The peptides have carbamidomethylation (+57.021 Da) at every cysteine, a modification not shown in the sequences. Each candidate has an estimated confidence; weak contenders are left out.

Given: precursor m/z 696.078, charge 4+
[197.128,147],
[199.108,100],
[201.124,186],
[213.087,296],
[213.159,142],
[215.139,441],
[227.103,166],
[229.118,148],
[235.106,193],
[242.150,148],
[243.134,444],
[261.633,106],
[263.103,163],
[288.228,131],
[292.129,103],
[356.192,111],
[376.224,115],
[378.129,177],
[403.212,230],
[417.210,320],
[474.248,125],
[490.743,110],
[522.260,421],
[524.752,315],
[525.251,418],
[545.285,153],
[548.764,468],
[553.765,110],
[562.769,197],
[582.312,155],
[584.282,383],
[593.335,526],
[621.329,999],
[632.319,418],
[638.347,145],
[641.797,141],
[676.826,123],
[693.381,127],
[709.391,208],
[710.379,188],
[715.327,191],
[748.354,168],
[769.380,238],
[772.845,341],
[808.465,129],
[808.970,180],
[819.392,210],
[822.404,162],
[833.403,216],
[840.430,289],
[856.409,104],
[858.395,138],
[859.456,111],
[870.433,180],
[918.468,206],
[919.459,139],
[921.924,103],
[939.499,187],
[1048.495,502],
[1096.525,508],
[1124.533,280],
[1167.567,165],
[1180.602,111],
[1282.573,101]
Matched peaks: y(3) = 403.212, y(4) = 474.248, y(5) = 545.285, y(6) = 632.319, y(7) = 769.380, y(8) = 870.433, y(10) = 1096.525, y(10)²⁺ = 548.764, y(11) = 1167.567, y(11)²⁺ = 584.282, y(12) = 1282.573, y(12)²⁺ = 641.797, y(13)²⁺ = 715.327, y(14)²⁺ = 772.845, b(4) = 522.260, b(4)²⁺ = 261.633, b(5) = 621.329, b(7) = 833.403, b(7)²⁺ = 417.210, b(8)²⁺ = 490.743, b(10) = 1124.533, b(10)²⁺ = 562.769, b(12)²⁺ = 676.826, y(4)-NH3²⁺ = 229.118, b(9)-H2O²⁺ = 525.251, b(10)-H2O²⁺ = 553.765, a(5) = 593.335, internal-VP = 197.128, internal-PE-CO = 199.108, internal-PD = 213.087, internal-PE = 227.103, internal-FS = 235.106, internal-DF = 263.103, internal-FSG = 292.129, internal-DFD = 378.129
Shortlist:
  MRPHVPDFSGIDFDAPETHSAAPMR - firm
Modifications: none
Elemental formula: C121H181N35O37S2
Bonds covered: 16 of 24
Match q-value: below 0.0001
Precursor neutral mass: 2780.283 Da

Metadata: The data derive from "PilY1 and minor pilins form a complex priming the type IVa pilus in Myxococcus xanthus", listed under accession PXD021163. The biological material was derived from Myxococcus xanthus DK 1622. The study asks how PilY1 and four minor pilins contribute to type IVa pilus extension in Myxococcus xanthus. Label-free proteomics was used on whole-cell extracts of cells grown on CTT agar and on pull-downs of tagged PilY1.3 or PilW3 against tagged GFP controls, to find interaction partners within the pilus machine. The sample: strain: DK1622 derivative. Cleaved with trypsin. The measurements were made on Q Exactive.